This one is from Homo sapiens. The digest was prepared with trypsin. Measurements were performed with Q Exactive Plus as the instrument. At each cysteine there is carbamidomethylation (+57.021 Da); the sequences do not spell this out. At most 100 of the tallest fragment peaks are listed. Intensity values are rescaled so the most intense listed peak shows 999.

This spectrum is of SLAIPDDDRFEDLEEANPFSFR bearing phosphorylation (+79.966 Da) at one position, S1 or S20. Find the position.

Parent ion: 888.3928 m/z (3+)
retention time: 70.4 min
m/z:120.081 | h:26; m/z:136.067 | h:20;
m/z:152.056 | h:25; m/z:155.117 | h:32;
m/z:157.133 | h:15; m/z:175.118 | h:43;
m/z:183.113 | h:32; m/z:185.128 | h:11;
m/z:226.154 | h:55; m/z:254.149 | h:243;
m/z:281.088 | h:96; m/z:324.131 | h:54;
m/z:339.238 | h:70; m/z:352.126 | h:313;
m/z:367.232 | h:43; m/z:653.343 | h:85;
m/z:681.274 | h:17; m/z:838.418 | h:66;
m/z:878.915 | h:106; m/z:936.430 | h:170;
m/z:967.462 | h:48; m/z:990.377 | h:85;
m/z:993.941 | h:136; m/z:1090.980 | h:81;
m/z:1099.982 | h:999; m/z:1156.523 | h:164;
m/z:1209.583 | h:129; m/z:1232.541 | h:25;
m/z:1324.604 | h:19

Placement on S1 fits b3 at 352.126, y15^2 at 936.430 and y18^2 at 1099.982; placement on S20 does not. The modified residue is S1: S(+79.97)LAIPDDDRFEDLEEANPFSFR.

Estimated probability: 99%
Assignments: immonium F = 120.081 | internal LA-CO = 157.133 | y1 = 175.118 | b2-H3PO4 = 183.113 | internal LA = 185.128 | b3-H3PO4 = 254.149 | b2 = 281.088 | a3 = 324.131 | b3 = 352.126 | b4-H3PO4 = 367.232 | y5 = 653.343 | y7 = 838.418 | y14^2 = 878.915 | y15^2 = 936.430 | y8 = 967.462 | y16^2 = 993.941 | y18-H2O^2 = 1090.980 | y18^2 = 1099.982 | y19^2 = 1156.523 | y10 = 1209.583 | y11 = 1324.604